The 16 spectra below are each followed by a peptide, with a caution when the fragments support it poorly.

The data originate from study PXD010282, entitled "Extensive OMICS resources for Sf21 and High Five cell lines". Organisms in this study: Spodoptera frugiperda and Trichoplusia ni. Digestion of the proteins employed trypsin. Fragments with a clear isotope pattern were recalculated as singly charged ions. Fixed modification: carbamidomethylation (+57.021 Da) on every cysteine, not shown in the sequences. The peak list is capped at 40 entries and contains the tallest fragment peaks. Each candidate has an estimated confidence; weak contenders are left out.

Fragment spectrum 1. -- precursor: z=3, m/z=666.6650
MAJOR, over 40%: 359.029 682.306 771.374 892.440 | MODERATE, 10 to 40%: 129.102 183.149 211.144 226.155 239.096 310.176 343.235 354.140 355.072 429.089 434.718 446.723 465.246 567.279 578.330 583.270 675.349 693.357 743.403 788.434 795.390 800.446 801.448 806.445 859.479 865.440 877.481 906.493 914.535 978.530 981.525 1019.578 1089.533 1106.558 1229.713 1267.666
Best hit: EVVHIDIANDPLN[Deamidated]AADYK (confident, 99%)
Assigned peaks: [(129.102, "y1-H2O"), (183.149, "internal PL-CO"), (211.144, "internal PL"), (310.176, "y2"), (446.723, "y8²⁺"), (465.246, "b4"), (567.279, "y5"), (578.330, "b5"), (583.270, "internal PLN[Deamidated]AAD"), (675.349, "b6-H2O"), (682.306, "y6"), (693.357, "b6"), (788.434, "b7-H2O"), (795.390, "y7"), (806.445, "b7"), (859.479, "b8-H2O"), (877.481, "b8"), (892.440, "y8"), (1089.533, "b10-NH3"), (1106.558, "b10")]

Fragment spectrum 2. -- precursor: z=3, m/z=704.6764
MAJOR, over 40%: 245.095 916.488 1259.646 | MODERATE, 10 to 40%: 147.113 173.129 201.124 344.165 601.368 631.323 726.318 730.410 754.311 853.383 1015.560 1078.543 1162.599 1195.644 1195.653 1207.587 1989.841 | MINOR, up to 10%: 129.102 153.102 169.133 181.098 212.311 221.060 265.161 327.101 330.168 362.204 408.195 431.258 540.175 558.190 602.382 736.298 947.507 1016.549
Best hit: YM[Dioxidation]SSGPVVPM[Oxidation]VWEGLNAVK (probable, 85%); or another sequence or form (unlikely, 15%)
Assigned peaks: [(129.102, "y1-H2O"), (147.113, "y1"), (245.095, "internal PM[Oxidation]"), (327.101, "b2"), (344.165, "internal VPM[Oxidation]"), (431.258, "y4"), (540.175, "b5-H2O"), (558.190, "b5"), (601.368, "y6"), (726.318, "a7"), (730.410, "y7"), (736.298, "b7-H2O"), (754.311, "b7"), (853.383, "b8"), (916.488, "y8"), (1015.560, "y9"), (1162.599, "y10"), (1195.653, "y11-CH4SO"), (1259.646, "y11")]

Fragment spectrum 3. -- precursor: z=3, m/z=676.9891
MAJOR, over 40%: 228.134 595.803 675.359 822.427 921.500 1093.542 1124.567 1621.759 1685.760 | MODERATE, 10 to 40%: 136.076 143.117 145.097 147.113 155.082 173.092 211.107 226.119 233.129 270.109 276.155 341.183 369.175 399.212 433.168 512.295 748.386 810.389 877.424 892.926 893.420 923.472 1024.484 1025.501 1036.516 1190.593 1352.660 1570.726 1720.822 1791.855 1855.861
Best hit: ATAVDAM[Oxidation]DDAKIEEYLEK selected as M+1 (confident, 99%)
Assigned peaks: [(136.076, "Y immonium"), (145.097, "a2"), (147.113, "y1"), (155.082, "b2-H2O"), (173.092, "b2"), (226.119, "b3-H2O"), (276.155, "y2"), (810.389, "y6"), (892.926, "y15²⁺"), (893.420, "y15²⁺ iso1"), (923.472, "y7"), (1352.660, "y11"), (1570.726, "y13"), (1621.759, "y14-CH4SO"), (1685.760, "y14"), (1720.822, "y15-CH4SO"), (1791.855, "y16-CH4SO"), (1855.861, "y16")]

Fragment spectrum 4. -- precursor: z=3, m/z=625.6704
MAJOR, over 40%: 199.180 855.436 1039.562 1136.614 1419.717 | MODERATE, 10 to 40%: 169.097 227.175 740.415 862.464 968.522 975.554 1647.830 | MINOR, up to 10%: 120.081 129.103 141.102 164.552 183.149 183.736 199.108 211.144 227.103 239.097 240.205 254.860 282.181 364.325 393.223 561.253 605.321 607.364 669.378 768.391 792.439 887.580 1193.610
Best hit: ILLDPESMLASVNKSEK selected as M+1 (probable, 90%)
Assigned peaks: [(129.103, "y1-H2O"), (199.108, "internal PE-CO"), (199.180, "a2"), (227.103, "internal PE"), (227.175, "b2"), (605.321, "y5"), (855.436, "b16-H2O²⁺"), (862.464, "y8"), (975.554, "y9"), (1193.610, "y11"), (1419.717, "y13"), (1647.830, "y15")]

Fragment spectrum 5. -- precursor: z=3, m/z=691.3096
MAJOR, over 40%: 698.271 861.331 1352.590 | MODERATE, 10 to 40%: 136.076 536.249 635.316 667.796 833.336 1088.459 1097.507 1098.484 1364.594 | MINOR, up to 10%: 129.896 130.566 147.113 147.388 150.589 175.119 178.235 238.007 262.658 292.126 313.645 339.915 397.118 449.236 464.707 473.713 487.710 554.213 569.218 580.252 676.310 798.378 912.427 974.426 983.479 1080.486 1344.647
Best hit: RCEHDYINANYVTMER selected as M+1 (confident, 99%)
Assigned peaks: [(136.076, "Y immonium"), (175.119, "y1"), (292.126, "b4²⁺"), (487.710, "b7²⁺"), (536.249, "y4"), (580.252, "b9²⁺"), (635.316, "y5"), (698.271, "b5"), (798.378, "y6"), (833.336, "a6"), (861.331, "b6"), (912.427, "y7"), (974.426, "b7"), (983.479, "y8"), (1080.486, "y9-NH3"), (1088.459, "b8"), (1097.507, "y9")]

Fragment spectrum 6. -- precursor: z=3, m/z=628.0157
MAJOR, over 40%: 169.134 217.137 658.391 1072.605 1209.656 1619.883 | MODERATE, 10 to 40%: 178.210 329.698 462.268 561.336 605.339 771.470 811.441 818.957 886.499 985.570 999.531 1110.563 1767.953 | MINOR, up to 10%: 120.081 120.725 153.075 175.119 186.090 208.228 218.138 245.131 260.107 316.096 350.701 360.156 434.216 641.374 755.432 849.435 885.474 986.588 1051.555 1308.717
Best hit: IMQSLVHSVDLPVSISR selected as M+1 (confident, 99%)
Assigned peaks: [(175.119, "y1"), (217.137, "a2"), (245.131, "b2"), (260.107, "internal MQ"), (329.698, "y6²⁺"), (462.268, "y4"), (561.336, "y5"), (605.339, "y11²⁺"), (658.391, "y6"), (771.470, "y7"), (818.957, "y15²⁺"), (886.499, "y8"), (985.570, "y9"), (1072.605, "y10"), (1110.563, "b10"), (1209.656, "y11"), (1308.717, "y12"), (1619.883, "b15"), (1767.953, "y16")]

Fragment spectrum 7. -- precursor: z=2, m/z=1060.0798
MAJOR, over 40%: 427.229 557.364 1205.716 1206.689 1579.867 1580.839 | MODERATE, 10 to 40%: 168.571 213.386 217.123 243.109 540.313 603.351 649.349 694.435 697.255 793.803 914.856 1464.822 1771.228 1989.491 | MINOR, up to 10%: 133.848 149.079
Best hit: AIQNIN[Deamidated]GTTPPGFLHPLTVK (probable, 90%)
Assigned peaks: [(243.109, "internal QN"), (427.229, "b4"), (540.313, "b5"), (557.364, "y5"), (603.351, "y11²⁺"), (649.349, "internal PPGFLH"), (694.435, "y6"), (1205.716, "y11"), (1464.822, "y14"), (1579.867, "y15")]

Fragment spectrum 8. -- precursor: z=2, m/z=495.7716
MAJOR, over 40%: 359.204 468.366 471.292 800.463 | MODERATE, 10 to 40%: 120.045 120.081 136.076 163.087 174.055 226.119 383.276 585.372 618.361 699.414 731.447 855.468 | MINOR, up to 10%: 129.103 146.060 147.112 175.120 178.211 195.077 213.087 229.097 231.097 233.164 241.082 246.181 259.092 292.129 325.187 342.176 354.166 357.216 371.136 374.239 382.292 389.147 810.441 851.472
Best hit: EELFPQVK selected as M+1 (confident, 99%)
Assigned peaks: [(120.081, "F immonium"), (129.103, "y1-H2O"), (147.112, "y1"), (231.097, "a2"), (241.082, "b2-H2O"), (246.181, "y2"), (259.092, "b2"), (325.187, "internal PQV"), (354.166, "b3-H2O"), (357.216, "y3-NH3"), (374.239, "y3"), (471.292, "y4"), (618.361, "y5"), (731.447, "y6")]

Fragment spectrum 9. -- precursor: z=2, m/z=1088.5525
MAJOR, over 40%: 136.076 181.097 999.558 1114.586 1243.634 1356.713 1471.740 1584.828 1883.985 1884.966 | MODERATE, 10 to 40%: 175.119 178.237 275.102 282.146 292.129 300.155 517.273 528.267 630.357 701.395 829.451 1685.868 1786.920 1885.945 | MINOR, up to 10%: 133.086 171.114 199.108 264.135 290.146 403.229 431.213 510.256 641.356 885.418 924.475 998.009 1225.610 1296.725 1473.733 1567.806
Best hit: YQPTTLDLEDGLQALNLDR selected as M+1 (confident, 99%)
Assigned peaks: [(136.076, "Y immonium"), (171.114, "internal GL"), (175.119, "y1"), (181.097, "internal PT-H2O"), (199.108, "internal PT"), (264.135, "a2"), (275.102, "b2-NH3"), (282.146, "internal PTT-H2O"), (290.146, "y2"), (292.129, "b2"), (300.155, "internal PTT"), (403.229, "y3"), (431.213, "internal TTLD"), (517.273, "y4"), (528.267, "internal PTTLD"), (630.357, "y5"), (701.395, "y6"), (829.451, "y7"), (998.009, "y18-NH3²⁺"), (999.558, "y9"), (1114.586, "y10"), (1225.610, "y11-H2O"), (1243.634, "y11"), (1356.713, "y12"), (1471.740, "y13"), (1567.806, "y14-NH3"), (1584.828, "y14"), (1685.868, "y15"), (1786.920, "y16"), (1883.985, "y17"), (1885.945, "b17")]

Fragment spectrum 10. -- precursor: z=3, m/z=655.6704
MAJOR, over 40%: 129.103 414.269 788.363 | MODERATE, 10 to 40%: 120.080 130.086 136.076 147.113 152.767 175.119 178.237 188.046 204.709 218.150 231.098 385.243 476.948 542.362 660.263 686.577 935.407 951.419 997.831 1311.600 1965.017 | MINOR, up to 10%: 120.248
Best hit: KN[Ammonia-loss]GDFDKYTEELKPVAK (unlikely, 35%); or another sequence or form (likely, 65%)
Assigned peaks: [(120.080, "F immonium"), (129.103, "y1-H2O"), (130.086, "y1-NH3"), (136.076, "Y immonium"), (147.113, "y1"), (218.150, "y2"), (231.098, "internal TE"), (414.269, "y4"), (542.362, "y5"), (660.263, "b6"), (788.363, "b7"), (951.419, "b8")]

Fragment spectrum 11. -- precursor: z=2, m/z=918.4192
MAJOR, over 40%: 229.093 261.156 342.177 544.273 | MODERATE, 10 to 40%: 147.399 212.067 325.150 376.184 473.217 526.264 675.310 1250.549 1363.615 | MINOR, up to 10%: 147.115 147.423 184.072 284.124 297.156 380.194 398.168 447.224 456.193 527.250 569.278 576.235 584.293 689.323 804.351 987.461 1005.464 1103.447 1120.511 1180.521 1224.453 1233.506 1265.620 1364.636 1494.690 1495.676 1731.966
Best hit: NNLMLMDTVEMPAN[Deamidated]NK (probable, 95%)
Assigned peaks: [(147.115, "y1"), (212.067, "b2-NH3"), (229.093, "b2"), (261.156, "y2"), (284.124, "internal PAN[Deamidated]"), (325.150, "b3-NH3"), (342.177, "b3"), (376.184, "y3"), (398.168, "internal PAN[Deamidated]N"), (447.224, "y4"), (456.193, "b4-NH3"), (473.217, "b4"), (527.250, "y5-NH3"), (544.273, "y5"), (569.278, "b5-NH3"), (675.310, "y6"), (804.351, "y7"), (987.461, "y9-NH3"), (1233.506, "y11-NH3"), (1250.549, "y11"), (1363.615, "y12"), (1494.690, "y13")]

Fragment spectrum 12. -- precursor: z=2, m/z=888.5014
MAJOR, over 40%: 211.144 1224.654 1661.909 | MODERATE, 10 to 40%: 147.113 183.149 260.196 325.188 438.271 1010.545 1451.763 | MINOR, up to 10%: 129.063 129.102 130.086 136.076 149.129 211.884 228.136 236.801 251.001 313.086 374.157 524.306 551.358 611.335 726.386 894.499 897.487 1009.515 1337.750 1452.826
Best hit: IPINLSKDEIQTYIK selected as M+1 (confident, 99%)
Assigned peaks: [(129.102, "y1-H2O"), (130.086, "y1-NH3"), (136.076, "Y immonium"), (147.113, "y1"), (183.149, "a2"), (211.144, "b2"), (228.136, "internal IN"), (260.196, "y2"), (325.188, "internal PIN"), (438.271, "b4"), (524.306, "y4"), (551.358, "b5"), (726.386, "y12²⁺"), (894.499, "y7"), (1009.515, "y8"), (1010.545, "b9"), (1224.654, "y10"), (1337.750, "y11"), (1451.763, "y12"), (1661.909, "y14")]

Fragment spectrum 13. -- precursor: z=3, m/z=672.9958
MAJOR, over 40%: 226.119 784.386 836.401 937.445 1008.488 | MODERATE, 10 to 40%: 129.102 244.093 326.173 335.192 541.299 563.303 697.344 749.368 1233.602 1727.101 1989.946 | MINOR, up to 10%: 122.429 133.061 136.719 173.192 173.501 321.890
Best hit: N[Deamidated]QKPDLSPQATSADLDTSK (likely, 80%); or NQ[Deamidated]KPDLSPQATSADLDTSK (unlikely, 15%)
The fragments leave the site open.
Assigned peaks (first sequence): [(129.102, "y1-H2O"), (226.119, "b4-H2O²⁺"), (244.093, "b2"), (326.173, "internal PDL"), (335.192, "y3"), (563.303, "y5"), (697.344, "b6"), (749.368, "y7"), (784.386, "b7"), (836.401, "y8"), (937.445, "y9"), (1008.488, "y10"), (1233.602, "y12")]

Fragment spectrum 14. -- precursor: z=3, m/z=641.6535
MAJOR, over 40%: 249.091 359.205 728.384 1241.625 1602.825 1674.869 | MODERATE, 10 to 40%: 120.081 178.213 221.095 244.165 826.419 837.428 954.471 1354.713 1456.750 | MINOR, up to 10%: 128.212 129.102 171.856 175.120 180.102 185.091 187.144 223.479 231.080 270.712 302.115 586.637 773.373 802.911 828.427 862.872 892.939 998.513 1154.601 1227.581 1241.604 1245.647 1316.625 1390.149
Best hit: M[Oxidation]TAFTLSSLQSHKDPSR selected as M+1 (confident, 99%)
Assigned peaks: [(120.081, "F immonium"), (175.120, "y1"), (185.091, "b2-CH4SO"), (221.095, "a2"), (231.080, "b2-H2O"), (249.091, "b2"), (302.115, "b3-H2O"), (359.205, "y3"), (728.384, "y13²⁺"), (773.373, "b14-H2O²⁺"), (826.419, "y7"), (828.427, "y15-H2O²⁺"), (837.428, "y15²⁺"), (954.471, "y8"), (1154.601, "y10"), (1241.625, "y11"), (1354.713, "y12"), (1602.825, "y14")]

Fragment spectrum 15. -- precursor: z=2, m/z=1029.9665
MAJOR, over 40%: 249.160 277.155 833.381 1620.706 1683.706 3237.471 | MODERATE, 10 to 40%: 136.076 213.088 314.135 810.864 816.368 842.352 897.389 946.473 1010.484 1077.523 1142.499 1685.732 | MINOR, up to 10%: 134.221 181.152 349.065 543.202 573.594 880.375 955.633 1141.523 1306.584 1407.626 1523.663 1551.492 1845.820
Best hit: YLVPDTNDMIW[Dioxidation]QTQM[Oxidation]R (unlikely, 35%); or another sequence or form (likely, 65%)
Assigned peaks: [(136.076, "Y immonium"), (213.088, "internal PD"), (249.160, "a2"), (277.155, "b2"), (314.135, "internal PDT"), (543.202, "internal PDTND"), (842.352, "y13²⁺"), (880.375, "y6-NH3"), (897.389, "y6"), (946.473, "y7-CH4SO"), (1010.484, "y7"), (1141.523, "y8"), (1306.584, "y10-CH4SO"), (1407.626, "y11-CH4SO"), (1683.706, "y13")]

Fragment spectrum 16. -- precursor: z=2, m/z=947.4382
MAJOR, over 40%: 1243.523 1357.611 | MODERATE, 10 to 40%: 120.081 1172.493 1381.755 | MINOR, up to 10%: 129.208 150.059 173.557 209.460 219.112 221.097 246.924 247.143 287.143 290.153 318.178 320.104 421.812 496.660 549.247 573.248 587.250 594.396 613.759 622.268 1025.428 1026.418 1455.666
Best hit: SVLDDHEDNFAIVFAAM (probable, 90%)
Assigned peaks: [(120.081, "F immonium"), (150.059, "y1"), (219.112, "internal FA"), (221.097, "y2"), (247.143, "internal VF"), (290.153, "internal FAA"), (613.759, "b11-NH3²⁺"), (622.268, "b11²⁺"), (1025.428, "b9"), (1172.493, "b10"), (1243.523, "b11"), (1455.666, "b13")]